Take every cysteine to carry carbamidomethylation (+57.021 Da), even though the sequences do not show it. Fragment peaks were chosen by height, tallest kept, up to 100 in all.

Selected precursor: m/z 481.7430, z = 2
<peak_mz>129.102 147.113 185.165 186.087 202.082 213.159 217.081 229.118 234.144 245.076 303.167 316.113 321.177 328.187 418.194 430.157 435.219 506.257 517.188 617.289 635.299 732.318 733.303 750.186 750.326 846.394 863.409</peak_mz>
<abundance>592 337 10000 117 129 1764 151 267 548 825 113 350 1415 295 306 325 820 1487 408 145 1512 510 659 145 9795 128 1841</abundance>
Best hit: VIDEANSSK [confident, 99%]
Chemical formula: C39H67N11O17 | Monoisotopic mass: 961.4716 Da | Share of listed intensity explained: 98% | Measured neutral mass: 961.471 Da | Order not shown by the fragments: none
Ion assignments: 185.165 a2 | 750.326 y7 | 863.409 y8 | 213.159 b2 | 635.299 y6 | 506.257 y5 | 321.177 y3 | 245.076 DE internal | 435.219 y4 | 733.303 y7-NH3 | 129.102 y1-H2O | 234.144 y2 | 732.318 y7-H2O | 316.113 DEA internal | 147.113 y1 | 430.157 DEAN internal | 418.194 y4-NH3 | 328.187 b3 | 229.118 ID internal | 217.081 DE-CO internal | 617.289 y6-H2O | 202.082 NS internal | 186.087 AN internal | 303.167 y3-H2O

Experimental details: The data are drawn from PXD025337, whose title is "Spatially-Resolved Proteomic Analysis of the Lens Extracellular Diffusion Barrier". Organism: Bos taurus. The study characterises proteins that may form the extracellular diffusion barrier in the bovine lens. Three regions of the lens cortex, defined by dye penetration, were isolated by laser capture microdissection. Soluble and insoluble protein fractions from each region were compared by quantitative proteomics. The sample: material: lens cortex (laser capture microdissected). Protein cleavage by trypsin. Instrument: Q Exactive Plus; fragmentation: HCD.